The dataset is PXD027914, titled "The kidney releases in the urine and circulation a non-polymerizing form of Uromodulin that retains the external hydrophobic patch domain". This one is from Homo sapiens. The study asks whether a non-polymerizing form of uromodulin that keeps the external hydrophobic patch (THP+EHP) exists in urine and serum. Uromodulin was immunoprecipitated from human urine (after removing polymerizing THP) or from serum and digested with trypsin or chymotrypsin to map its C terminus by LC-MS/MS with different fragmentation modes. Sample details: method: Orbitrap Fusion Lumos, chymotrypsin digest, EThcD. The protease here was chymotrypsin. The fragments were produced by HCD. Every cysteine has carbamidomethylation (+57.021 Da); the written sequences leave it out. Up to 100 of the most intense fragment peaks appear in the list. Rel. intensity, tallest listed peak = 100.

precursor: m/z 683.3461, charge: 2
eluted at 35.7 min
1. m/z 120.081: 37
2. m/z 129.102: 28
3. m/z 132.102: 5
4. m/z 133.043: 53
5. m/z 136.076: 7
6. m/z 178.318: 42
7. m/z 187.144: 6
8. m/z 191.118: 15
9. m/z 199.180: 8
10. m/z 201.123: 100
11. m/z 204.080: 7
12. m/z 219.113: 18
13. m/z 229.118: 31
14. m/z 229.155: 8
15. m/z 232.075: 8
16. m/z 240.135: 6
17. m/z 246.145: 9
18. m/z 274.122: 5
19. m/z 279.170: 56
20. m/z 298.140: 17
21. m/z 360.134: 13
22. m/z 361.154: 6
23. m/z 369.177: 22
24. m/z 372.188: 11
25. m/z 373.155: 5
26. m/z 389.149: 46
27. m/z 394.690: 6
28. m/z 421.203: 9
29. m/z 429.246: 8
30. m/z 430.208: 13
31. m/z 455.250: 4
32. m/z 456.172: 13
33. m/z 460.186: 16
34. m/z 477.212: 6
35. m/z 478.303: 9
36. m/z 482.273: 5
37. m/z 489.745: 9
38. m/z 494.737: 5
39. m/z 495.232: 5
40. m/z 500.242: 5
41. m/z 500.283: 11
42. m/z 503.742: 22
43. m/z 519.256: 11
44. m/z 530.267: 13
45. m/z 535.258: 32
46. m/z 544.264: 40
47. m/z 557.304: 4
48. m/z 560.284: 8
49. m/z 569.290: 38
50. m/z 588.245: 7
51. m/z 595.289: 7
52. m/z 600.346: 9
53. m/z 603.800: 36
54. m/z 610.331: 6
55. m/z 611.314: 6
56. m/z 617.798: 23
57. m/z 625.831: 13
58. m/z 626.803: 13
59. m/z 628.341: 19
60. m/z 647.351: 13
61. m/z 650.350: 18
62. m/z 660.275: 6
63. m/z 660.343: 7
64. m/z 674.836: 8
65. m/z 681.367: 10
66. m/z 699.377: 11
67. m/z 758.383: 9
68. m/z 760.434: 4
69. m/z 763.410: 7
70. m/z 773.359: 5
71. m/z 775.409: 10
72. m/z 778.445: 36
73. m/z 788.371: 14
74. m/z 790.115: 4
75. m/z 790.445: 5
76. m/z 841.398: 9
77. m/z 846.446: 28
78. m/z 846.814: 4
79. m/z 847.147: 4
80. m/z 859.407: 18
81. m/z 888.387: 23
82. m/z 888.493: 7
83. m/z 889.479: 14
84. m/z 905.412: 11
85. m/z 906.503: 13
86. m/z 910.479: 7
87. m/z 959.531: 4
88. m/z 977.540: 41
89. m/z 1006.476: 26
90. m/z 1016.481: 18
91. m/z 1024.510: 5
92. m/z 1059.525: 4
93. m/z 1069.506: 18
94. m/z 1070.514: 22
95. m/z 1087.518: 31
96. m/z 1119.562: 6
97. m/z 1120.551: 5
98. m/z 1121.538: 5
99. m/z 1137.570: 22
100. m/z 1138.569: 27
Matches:
- DLCAQKGDKAFL, probability 0.99
Modifications: only the fixed ones
Precursor error: +1.3 ppm
Intensity explained: 61%
Protein: IgGFc-binding protein (FCGBP, Q9Y6R7)
Location: 5079-5090
Measured neutral mass: 1364.678 Da
Annotation:
132.10,y1
279.17,y2
478.30,y4
650.35,y6
778.45,y7
906.50,y8
977.54,y9
1137.57,y10
569.29,y10²⁺
625.83,y11²⁺
229.12,b2
389.15,b3
460.19,b4
588.25,b5
773.36,b7
888.39,b8
1016.48,b9
1087.52,b10
544.26,b10²⁺
617.80,b11²⁺
760.43,y7-H2O
888.49,y8-H2O
889.48,y8-NH3
959.53,y9-H2O
1119.56,y10-H2O
1120.55,y10-NH3
560.28,y10-H2O²⁺
1069.51,b10-H2O
535.26,b10-H2O²⁺
201.12,a2
361.15,a3
1059.53,a10
674.84,parent-NH3²⁺
191.12,int(AF-CO)
204.08,int(CA-CO)
219.11,int(AF)
232.08,int(CA)
274.12,int(LC)
360.13,int(CAQ)
372.19,int(GDKA)
429.25,int(KGDK)
120.08,immonium F
133.04,immonium C(cam)
1070.51,b10-H2O isotope
1138.57,y10 isotope